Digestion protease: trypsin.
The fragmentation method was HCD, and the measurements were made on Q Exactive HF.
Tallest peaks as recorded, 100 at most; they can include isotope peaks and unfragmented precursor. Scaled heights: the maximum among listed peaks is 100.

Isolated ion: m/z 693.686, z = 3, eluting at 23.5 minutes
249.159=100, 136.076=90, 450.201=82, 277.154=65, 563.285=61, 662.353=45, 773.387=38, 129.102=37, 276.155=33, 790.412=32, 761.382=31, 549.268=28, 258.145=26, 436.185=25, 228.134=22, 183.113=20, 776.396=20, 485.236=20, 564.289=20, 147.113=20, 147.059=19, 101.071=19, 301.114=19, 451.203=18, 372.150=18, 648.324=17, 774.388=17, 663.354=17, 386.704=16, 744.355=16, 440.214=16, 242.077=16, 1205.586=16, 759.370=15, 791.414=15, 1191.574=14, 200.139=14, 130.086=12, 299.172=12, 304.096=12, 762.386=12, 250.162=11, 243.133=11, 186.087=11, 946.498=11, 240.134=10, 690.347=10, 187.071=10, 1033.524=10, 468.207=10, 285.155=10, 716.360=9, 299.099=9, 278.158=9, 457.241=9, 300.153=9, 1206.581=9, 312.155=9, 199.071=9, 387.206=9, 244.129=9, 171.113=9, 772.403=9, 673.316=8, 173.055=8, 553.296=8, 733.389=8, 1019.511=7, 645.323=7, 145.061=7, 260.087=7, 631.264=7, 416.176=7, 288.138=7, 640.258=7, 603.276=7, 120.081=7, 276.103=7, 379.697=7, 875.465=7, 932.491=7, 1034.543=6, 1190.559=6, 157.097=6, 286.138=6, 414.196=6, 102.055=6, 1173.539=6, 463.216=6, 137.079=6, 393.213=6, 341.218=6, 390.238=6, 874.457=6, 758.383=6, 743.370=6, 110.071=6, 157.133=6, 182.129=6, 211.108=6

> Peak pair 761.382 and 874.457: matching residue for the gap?
Difference 113.075, in line with leucine or isoleucine (L/I) (residue mass 113.084).

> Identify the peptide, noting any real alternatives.
LYIGENALGDSGVQVLC[Propionamide]EK
Estimated confidence: very likely, 90%
Could also be: none in contention

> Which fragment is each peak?
147.113  y1
276.155  y2
450.201  y3
563.285  y4
662.353  y5
790.412  y6
946.498  y8
1033.524  y9
1205.586  y11
277.154  b2
390.238  b3
690.347  b6
761.382  b7
874.457  b8
1190.559  b12
129.102  y1-18
130.086  y1-17
258.145  y2-18
645.323  y5-17
772.403  y6-18
773.387  y6-17
386.704  y6-18^2
673.316  b6-17
743.370  b7-18
744.355  b7-17
1173.539  b12-17
249.159  a2
733.389  a7
145.061  int. SG
157.097  int. GV
171.113  int. IG
173.055  int. GD
186.087  int. NA
187.071  int. GE
200.139  int. VQ-28
228.134  int. VQ
242.077  int. GDS-18
244.129  int. SGV
260.087  int. GDS
276.103  int. C[Propionamide]E-28
285.155  int. GVQ
286.138  int. LGD
288.138  int. LC[Propionamide]
299.172  int. NAL
300.153  int. IGE
301.114  int. GEN
304.096  int. C[Propionamide]E
341.218  int. QVL
372.150  int. GENA
387.206  int. VLC[Propionamide]
414.196  int. IGEN
463.216  int. YIGE
101.071  immonium Q
102.055  immonium E
136.076  immonium Y
137.079  immonium Y isotope
250.162  a2 isotope
278.158  b2 isotope
451.203  y3 isotope
564.289  y4 isotope
663.354  y5 isotope
762.386  b7 isotope
774.388  y6-17 isotope
791.414  y6 isotope
1206.581  y11 isotope

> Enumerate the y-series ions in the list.
y1, y2, y3, y4, y5, y6, y8, y9 and y11.

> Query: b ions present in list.
b2, b3, b6, b7, b8 and b12.

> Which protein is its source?
NACHT, LRR and PYD domains-containing protein 3 (Nlrp3, Q8R4B8), residues 857 to 875.

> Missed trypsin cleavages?
No missed cleavages.